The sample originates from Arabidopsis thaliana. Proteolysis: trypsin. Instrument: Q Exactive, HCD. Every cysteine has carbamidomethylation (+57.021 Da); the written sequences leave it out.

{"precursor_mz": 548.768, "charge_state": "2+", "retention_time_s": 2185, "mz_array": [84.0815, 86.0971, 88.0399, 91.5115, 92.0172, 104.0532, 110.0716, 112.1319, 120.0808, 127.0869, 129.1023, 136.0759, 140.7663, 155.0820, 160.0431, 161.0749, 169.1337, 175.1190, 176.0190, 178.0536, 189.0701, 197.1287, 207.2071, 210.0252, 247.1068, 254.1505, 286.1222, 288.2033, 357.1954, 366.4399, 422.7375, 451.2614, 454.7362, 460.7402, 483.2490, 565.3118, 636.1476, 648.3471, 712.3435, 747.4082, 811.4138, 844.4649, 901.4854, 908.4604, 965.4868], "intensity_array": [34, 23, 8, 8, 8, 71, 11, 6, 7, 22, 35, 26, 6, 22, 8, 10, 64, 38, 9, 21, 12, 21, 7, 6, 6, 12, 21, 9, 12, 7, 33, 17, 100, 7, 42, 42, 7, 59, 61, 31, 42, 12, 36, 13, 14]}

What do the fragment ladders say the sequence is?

With m/z 548.768 and charge 2+, the precursor has a neutral mass of 1095.521 Da.

Reading the y ions from the C-terminus, with water plus a proton (19.018) as the start:
y1 175.1190: +156.1012 = R
y2 288.2033: +113.0843 = L/I
y3 451.2614: +163.0581 = Y
y4 565.3118: +114.0504 = N
y5 712.3435: +147.0317 = M(+15.99)
y6 811.4138: +99.0703 = V
y7 908.4604: +97.0466 = P
y8 965.4868: +57.0264 = G
Between the last y ion and the whole peptide (MH+): 131.04 = M

b series, N-terminal end first, starting from the mass of a proton (1.007):
b2 189.0701: +188.0628 = a gap that may be G + M, or S + T (this step gives no order)
b3 286.1222: +97.0521 = P

We match the spectrum to MGPVM[Oxidation]NYLR, calculated mass 1095.521 Da. The mass differences alone cannot distinguish L from I.

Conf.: 99%
Interpreted peaks: 86.10 is Imm-L/I, 104.05 is Imm-M, 127.09 is internal GP-CO, 136.08 is Imm-Y, 155.08 is internal GP, 161.07 is a2, 169.13 is internal PV-CO, 175.12 is y1, 189.07 is b2, 197.13 is internal PV, 254.15 is internal GPV, 286.12 is b3, 288.20 is y2, 422.74 is y7-CH4SO^2+, 451.26 is y3, 454.74 is y7^2+, 483.25 is y8^2+, 565.31 is y4, 648.35 is y5-CH4SO, 712.34 is y5, 811.41 is y6, 844.46 is y7-CH4SO, 901.49 is y8-CH4SO, 908.46 is y7, 965.49 is y8